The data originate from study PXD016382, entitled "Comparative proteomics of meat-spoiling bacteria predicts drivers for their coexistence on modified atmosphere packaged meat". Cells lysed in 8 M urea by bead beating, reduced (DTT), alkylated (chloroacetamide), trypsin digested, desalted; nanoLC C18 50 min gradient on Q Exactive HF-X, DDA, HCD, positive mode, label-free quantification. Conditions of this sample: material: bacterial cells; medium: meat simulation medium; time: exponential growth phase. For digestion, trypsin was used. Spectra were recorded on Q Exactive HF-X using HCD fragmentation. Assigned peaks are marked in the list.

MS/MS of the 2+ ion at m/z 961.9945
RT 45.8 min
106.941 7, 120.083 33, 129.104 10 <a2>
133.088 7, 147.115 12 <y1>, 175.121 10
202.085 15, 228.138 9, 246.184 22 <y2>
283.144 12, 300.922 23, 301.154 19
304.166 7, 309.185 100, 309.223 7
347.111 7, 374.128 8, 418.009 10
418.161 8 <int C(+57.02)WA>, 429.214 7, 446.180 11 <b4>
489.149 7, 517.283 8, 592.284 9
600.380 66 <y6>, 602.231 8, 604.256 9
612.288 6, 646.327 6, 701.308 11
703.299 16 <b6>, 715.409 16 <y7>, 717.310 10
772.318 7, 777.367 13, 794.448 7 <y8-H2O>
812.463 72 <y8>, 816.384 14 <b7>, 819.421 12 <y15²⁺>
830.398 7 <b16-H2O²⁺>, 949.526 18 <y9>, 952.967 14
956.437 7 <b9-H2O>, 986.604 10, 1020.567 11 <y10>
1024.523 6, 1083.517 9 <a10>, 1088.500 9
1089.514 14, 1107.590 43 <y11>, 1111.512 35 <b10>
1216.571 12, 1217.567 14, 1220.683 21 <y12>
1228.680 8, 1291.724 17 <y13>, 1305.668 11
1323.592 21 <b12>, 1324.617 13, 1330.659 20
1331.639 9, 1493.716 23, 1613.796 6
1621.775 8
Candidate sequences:
- VGEC(+57.02)WAISAHPN(+0.98)GPSIVK (confidence 0.99)
Modified residues: carbamidomethylation on C4 and deamidation on N12
Chemical formula: C85H131N23O26S
Precursor error: +20.2 ppm
Backbone bonds with an ion: 12 of 17
Source protein: Mannose-6-phosphate isomerase (manA, A0AAW8R8Z0)
Residues: 34-51
Taxon: Carnobacterium divergens
Neutral mass: 1921.974 Da
Order not fixed by the main ion series: V1-E3, G13-I16